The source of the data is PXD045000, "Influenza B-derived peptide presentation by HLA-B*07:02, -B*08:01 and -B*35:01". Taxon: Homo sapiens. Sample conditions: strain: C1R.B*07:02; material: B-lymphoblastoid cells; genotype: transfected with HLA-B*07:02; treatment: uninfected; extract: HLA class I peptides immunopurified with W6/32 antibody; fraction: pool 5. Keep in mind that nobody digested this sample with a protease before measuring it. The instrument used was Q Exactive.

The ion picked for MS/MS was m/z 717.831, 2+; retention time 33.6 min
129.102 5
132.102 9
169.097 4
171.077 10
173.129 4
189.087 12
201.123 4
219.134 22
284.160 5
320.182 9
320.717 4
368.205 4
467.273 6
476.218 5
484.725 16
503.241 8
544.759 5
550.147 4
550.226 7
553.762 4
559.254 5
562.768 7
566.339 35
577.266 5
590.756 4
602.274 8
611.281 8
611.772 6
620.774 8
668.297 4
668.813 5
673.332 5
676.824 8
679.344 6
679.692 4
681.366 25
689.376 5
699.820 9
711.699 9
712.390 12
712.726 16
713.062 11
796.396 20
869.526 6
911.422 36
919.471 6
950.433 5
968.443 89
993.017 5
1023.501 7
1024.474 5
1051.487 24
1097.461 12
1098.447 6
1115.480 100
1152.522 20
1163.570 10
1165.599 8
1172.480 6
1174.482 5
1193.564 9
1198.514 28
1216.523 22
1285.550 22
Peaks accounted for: 132.102: y1, 171.077: int TS-H2O, 189.087: int TS, 201.123: y2-H2O, 219.134: y2, 320.182: y3, 368.205: b3, 467.273: b4, 484.725: b9^2+, 566.339: b5, 681.366: b6, 796.396: b7, 911.422: b8, 950.433: b9-H2O, 968.443: b9, 1051.487: b10-CH4SO, 1097.461: b10-H2O, 1098.447: b10-NH3, 1115.480: b10, 1152.522: b11-CH4SO, 1198.514: b11-H2O, 1216.523: b11, 1285.550: b12-H2O
Hits:
1. NPRVVDDDGM[Oxidation]TSL [99%]
PTMs: oxidation on M10; Matched intensity: 67%; Bonds covered: 10 of 12; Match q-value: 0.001; Source protein: Ankyrin repeat domain-containing protein 39 (ANKRD39, Q53RE8); Protein positions: 122-134; Neutral mass: 1433.647 Da; Residues whose order the peaks leave open: N1-R3